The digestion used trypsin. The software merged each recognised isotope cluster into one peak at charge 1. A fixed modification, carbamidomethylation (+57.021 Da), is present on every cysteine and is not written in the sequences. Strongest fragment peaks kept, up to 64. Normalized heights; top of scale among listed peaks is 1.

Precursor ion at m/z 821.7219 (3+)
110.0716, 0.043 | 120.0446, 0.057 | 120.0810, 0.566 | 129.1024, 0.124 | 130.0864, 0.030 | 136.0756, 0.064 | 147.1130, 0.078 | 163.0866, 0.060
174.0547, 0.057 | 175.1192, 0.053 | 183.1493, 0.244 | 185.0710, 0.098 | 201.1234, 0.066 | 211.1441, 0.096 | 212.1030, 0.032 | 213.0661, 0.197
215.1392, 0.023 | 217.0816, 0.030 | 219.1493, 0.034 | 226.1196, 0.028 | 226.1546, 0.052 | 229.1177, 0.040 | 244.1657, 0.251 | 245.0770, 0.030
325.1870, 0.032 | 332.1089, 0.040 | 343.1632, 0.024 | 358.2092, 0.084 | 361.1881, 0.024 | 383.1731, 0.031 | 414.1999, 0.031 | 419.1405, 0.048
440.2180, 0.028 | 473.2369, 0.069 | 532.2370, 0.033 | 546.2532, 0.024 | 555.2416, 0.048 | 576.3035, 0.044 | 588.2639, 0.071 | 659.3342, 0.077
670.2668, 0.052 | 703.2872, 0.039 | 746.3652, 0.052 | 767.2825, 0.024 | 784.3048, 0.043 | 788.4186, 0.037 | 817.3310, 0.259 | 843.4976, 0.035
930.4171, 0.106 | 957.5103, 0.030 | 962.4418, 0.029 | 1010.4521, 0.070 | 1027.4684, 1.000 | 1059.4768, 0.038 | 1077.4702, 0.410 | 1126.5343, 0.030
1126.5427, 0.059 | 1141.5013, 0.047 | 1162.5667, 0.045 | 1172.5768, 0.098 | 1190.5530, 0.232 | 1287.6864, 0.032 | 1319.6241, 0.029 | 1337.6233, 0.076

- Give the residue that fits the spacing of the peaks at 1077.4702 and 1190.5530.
  The gap amounts to 113.0828; the matching residue is leucine or isoleucine (L/I) at residue mass 113.0841.

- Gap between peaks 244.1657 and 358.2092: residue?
  The step is 114.0435; asparagine (N) has residue mass 114.0429 and matches it.

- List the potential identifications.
  KDTNSLSSEDIFVPINDDDNPK, confident, 99%

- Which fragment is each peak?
  147.1130 is y1 | 244.1657 is y2 | 358.2092 is y3 | 473.2369 is y4 | 588.2639 is y5 | 703.2872 is y6 | 817.3310 is y7 | 930.4171 is y8 | 1027.4684 is y9 | 1126.5343 is y10 | 546.2532 is b5 | 659.3342 is b6 | 746.3652 is b7 | 962.4418 is b9 | 1077.4702 is b10 | 1190.5530 is b11 | 1337.6233 is b12 | 129.1024 is y1-H2O | 130.0864 is y1-NH3 | 226.1546 is y2-H2O | 1010.4521 is y9-NH3 | 226.1196 is b2-H2O | 1319.6241 is b12-H2O | 1162.5667 is a11 | 183.1493 is int(PI-CO) | 201.1234 is int(SL) | 211.1441 is int(PI) | 212.1030 is int(NP) | 217.0816 is int(DT) | 229.1177 is int(DI) | 245.0770 is int(ED) | 325.1870 is int(PIN) | 332.1089 is int(SED) | 343.1632 is int(IND) | 419.1405 is int(SSED) | 555.2416 is int(PINDD) | 670.2668 is int(PINDDD) | 120.0810 is F immonium

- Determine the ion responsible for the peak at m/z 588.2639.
  The identity of the m/z 588.2639 peak is y5: the last 5 residues (DDNPK), charge 1+.

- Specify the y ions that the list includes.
  y1, y2, y3, y4, y5, y6, y7, y8, y9 and y10.

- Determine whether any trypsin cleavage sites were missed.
  1 (after K1).